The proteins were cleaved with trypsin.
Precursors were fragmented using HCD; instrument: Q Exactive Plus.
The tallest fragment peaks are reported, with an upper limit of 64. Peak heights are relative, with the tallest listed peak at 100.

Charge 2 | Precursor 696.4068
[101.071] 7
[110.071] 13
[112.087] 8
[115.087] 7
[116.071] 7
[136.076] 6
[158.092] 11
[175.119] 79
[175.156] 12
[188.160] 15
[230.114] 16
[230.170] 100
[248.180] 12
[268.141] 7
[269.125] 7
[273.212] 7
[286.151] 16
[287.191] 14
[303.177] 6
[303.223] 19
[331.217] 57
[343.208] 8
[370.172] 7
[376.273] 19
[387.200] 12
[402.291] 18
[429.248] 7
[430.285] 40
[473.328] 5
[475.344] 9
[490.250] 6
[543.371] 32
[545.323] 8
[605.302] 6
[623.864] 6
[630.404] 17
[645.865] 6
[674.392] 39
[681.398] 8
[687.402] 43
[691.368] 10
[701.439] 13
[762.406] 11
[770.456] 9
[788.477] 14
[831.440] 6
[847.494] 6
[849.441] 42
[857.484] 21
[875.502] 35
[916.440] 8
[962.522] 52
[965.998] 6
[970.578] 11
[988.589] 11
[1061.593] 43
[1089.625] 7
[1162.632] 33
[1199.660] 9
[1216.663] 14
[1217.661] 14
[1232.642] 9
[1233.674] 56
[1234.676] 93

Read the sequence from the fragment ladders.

Precursor m/z 696.4068, charge 2+, neutral mass 1390.799 Da.

Beginning at water plus a proton (19.018), read the y ions from the C-terminus:
y1 175.119: +156.101 = R
y2 303.177: +128.058 = Q
y? 691.368: +388.191 = a stretch of undetermined residues
y? 762.406: +71.038 = A
y? 849.441: +87.035 = S
y? 962.522: +113.081 = L/I
y? 1061.593: +99.071 = V
Step from the final y ion to the whole peptide (MH+): 330.21 = T with the terminal +229.16

The b ions, taken from the N-terminus, build up from a proton (1.007):
b1 331.217: +330.210 = T with the terminal +229.16
b2 430.285: +99.068 = V
b3 543.371: +113.086 = L/I
b4 630.404: +87.033 = S
b5 701.439: +71.035 = A
b6 788.477: +87.038 = S
b7 875.502: +87.025 = S
b8 988.589: +113.087 = L/I
b9 1089.625: +101.036 = T
From the last b ion to the whole peptide (MH+ - H2O): 284.17 = a mass that would fit Q + R

The match is [TMT6plex]-TVLSASSLTQR (calculated mass 1390.798 Da). The ladders do not distinguish L from I.

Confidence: 99%
Fragment assignments: 175.119 [y1]; 303.177 [y2]; 691.368 [y6]; 762.406 [y7]; 849.441 [y8]; 962.522 [y9]; 1061.593 [y10]; 331.217 [b1]; 430.285 [b2]; 543.371 [b3]; 630.404 [b4]; 701.439 [b5]; 788.477 [b6]; 875.502 [b7]; 988.589 [b8]; 1089.625 [b9]; 158.092 [y1-NH3]; 286.151 [y2-NH3]; 387.200 [y3-NH3]; 831.440 [y8-H2O]; 770.456 [b6-H2O]; 857.484 [b7-H2O]; 970.578 [b8-H2O]; 303.223 [a1]; 402.291 [a2]; 687.402 [p-H2O++]; 230.114 [int. TQ]; 101.071 [Imm-Q]; 112.087 [Imm-R-NH3]; 230.170 [whole tag]